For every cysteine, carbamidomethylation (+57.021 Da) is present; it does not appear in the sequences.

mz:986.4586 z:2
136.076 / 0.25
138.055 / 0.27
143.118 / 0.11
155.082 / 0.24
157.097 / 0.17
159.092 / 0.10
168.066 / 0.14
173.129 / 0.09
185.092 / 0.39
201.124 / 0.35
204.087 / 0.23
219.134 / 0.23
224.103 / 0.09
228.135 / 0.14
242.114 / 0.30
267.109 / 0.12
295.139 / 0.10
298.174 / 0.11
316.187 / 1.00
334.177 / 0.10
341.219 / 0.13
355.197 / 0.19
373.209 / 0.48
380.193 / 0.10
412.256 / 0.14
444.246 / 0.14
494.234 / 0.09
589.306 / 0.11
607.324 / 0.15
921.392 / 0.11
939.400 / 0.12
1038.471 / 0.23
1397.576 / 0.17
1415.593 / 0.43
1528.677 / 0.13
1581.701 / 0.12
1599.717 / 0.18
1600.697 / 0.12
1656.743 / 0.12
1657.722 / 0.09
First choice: EHINLGCDVDFDIAGPSI
Conf.: 0.99
Other candidates: none
PTMs: only the fixed ones; Chemical formula: C85H130N22O30S; Calculated monoisotopic mass: 1970.9044 Da; Share of listed intensity explained: 78%; Cleavages seen: 11 of 17; From protein: Non-selective voltage-gated ion channel VDAC1 (Vdac1, Q60932); Taxon: Mus musculus
Annotation:
136.076 / 0.25 n/a
138.055 / 0.27 n/a
143.118 / 0.11 n/a
155.082 / 0.24 int. GP
157.097 / 0.17 int. PS-CO
159.092 / 0.10 n/a
168.066 / 0.14 n/a
173.129 / 0.09 n/a
185.092 / 0.39 int. PS
201.124 / 0.35 y2-H2O
204.087 / 0.23 n/a
219.134 / 0.23 y2
224.103 / 0.09 int. GPS-H2O
228.135 / 0.14 int. IN
242.114 / 0.30 int. GPS
267.109 / 0.12 b2
295.139 / 0.10 n/a
298.174 / 0.11 y3-H2O
316.187 / 1.00 y3
334.177 / 0.10 n/a
341.219 / 0.13 int. INL
355.197 / 0.19 y4-H2O
373.209 / 0.48 y4
380.193 / 0.10 b3
412.256 / 0.14 n/a
444.246 / 0.14 y5
494.234 / 0.09 b4
589.306 / 0.11 b5-H2O
607.324 / 0.15 b5
921.392 / 0.11 b8-H2O
939.400 / 0.12 b8
1038.471 / 0.23 b9
1397.576 / 0.17 b12-H2O
1415.593 / 0.43 b12
1528.677 / 0.13 b13
1581.701 / 0.12 b14-H2O
1599.717 / 0.18 b14
1600.697 / 0.12 n/a
1656.743 / 0.12 b15
1657.722 / 0.09 n/a

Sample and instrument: Sampled organism(s): Mus musculus. Sample details: strain: NOD; material: pancreatic islets. The enzyme used for digestion was trypsin. Data acquired on timsTOF. Peaks come from MaxQuant's processed lists, in which most multiply charged fragments are given as 1+.